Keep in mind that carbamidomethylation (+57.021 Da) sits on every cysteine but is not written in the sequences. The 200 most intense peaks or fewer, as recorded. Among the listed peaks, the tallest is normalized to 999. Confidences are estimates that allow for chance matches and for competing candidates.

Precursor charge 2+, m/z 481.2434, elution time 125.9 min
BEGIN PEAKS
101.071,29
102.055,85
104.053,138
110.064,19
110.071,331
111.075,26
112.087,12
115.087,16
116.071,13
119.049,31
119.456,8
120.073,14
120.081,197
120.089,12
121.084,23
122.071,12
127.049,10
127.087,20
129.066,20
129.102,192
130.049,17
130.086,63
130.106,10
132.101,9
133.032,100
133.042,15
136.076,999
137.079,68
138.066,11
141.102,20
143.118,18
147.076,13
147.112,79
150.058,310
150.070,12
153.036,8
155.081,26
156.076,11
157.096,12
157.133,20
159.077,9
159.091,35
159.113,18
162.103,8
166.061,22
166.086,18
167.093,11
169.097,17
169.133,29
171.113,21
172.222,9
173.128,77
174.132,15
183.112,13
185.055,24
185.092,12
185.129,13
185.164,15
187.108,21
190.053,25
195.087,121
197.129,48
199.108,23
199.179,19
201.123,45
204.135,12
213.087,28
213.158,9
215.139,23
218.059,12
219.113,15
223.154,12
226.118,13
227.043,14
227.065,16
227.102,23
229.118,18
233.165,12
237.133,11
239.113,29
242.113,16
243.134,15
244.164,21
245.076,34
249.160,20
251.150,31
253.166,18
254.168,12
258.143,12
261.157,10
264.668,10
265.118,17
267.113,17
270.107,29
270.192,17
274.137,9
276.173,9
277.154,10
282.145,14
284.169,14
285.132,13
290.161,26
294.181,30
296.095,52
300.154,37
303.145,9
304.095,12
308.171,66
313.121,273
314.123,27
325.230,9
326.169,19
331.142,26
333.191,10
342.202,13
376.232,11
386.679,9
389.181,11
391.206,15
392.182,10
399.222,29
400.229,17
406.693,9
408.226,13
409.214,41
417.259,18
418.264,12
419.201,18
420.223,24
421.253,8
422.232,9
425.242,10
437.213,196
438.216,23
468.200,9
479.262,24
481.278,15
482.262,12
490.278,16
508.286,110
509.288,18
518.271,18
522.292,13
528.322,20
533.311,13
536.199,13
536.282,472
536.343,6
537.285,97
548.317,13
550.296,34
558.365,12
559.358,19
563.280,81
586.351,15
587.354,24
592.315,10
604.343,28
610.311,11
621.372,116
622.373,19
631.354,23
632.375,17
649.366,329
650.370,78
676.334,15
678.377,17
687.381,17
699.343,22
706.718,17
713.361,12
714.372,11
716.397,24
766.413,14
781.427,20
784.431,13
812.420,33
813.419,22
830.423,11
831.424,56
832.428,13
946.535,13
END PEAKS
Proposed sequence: HGLEVIYM - 0.99
Error: -1.7 ppm | Matched intensity: 58% | Backbone bonds with an ion: 6 of 7 | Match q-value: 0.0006 | Order taken from the database: H1-G2
Annotation: immonium Y 136.076, b5 536.282, immonium H 110.071, b6 649.366, y1 150.058, y2 313.121, b4 437.213, immonium M 104.053, b2 195.087, a6 621.372, a5 508.286, b5 isotope 537.285, immonium E 102.055, b6 isotope 650.370, immonium Y isotope 137.079, b3 308.171, int(EV-CO) 201.123, int(GLE) 300.154, int(GLEV) 399.222, y2 isotope 314.123, b3-H2O 290.161, immonium H isotope 111.075, int(LE-CO) 215.139, b4 isotope 438.216, b6-H2O 631.354, int(GL) 171.113, int(IY-CO) 249.160, a6 isotope 622.373, a5 isotope 509.288, b5-H2O 518.271, int(EV) 229.118, int(GL-CO) 143.118, b4-H2O 419.201, int(GLEV) isotope 400.229, int(VI-CO) 185.164, int(LE) 243.134, b4 2+ 219.113, int(GLE-H2O) 282.145, int(LEV) 342.202, a2 167.093, int(IY) 277.154, int(VI) 213.158

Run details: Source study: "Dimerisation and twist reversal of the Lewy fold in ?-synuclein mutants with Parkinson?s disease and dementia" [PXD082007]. The sample is from Homo sapiens. Sample details: material: brain; extract: sarkosyl-insoluble fraction; method: label-free LC-MS/MS, Q Exactive Plus. Proteins were proteolysed with trypsin. Frag. method: HCD.